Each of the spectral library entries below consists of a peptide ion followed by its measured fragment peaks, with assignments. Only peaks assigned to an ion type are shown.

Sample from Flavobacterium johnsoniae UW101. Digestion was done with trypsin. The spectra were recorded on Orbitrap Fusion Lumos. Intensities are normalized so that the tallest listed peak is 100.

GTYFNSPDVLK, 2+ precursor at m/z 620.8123
120.080[32] imm(F)
129.102[8] y1-H2O
130.086[3] y1-NH3
131.081[7] a2
136.075[100] imm(Y)
141.065[3] b2-H2O
147.112[8] y1
159.076[7] b2
213.087[3] internal-PD
260.196[9] y2
283.143[17] internal-YF-CO
300.119[4] internal-SPD
304.128[24] b3-H2O
311.138[6] internal-YF
312.155[10] internal-PDV
359.264[6] y3
425.236[5] internal-PDVL
571.343[20] y5
658.376[24] y6
755.393[13] y7-NH3
772.418[38] y7
902.465[6] y8-NH3
919.486[40] y8
1082.553[10] y9
Probability: 0.99